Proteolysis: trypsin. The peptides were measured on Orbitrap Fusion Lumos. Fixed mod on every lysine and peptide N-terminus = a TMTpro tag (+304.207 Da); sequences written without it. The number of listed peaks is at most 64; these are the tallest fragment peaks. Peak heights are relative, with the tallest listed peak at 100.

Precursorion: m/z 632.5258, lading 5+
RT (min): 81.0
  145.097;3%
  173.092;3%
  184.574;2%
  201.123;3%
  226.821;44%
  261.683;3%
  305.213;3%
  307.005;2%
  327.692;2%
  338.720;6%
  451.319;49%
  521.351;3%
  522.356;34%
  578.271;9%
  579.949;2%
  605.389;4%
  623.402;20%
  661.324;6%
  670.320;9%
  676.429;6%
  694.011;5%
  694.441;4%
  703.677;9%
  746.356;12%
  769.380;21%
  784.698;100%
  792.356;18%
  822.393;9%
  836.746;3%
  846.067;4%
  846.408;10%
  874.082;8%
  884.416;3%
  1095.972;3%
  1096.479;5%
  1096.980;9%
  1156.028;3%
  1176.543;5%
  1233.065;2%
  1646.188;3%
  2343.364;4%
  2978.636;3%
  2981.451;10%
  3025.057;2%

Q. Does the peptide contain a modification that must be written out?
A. No modifications to list.

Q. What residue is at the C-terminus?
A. K = lysine.

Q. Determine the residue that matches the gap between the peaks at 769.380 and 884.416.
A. Between the peaks lies a gap of 115.036, matching aspartate (D), for which the residue mass is 115.027.

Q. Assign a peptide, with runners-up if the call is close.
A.
1) YWDDRDTPRPESWVEDIATAK 0.99

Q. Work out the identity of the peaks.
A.
- y1, 451.319
- y2, 522.356
- y2^2, 261.683
- y3, 623.402
- y4, 694.441
- b3, 769.380
- b4, 884.416
- b6^2, 578.271
- b13^3, 670.320
- b15^3, 746.356
- b16^2, 1176.543
- b16^3, 784.698
- b17^3, 822.393
- b18^3, 846.067
- y3-H2O, 605.389
- y4-H2O, 676.429
- y4-H2O^2, 338.720
- int AT-CO, 145.097
- int AT, 173.092
- whole tag, 305.213
- b18^3 iso1, 846.408

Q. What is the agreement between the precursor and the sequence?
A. The theoretical value, m/z 632.5266, yields a relative error of -1.3 ppm.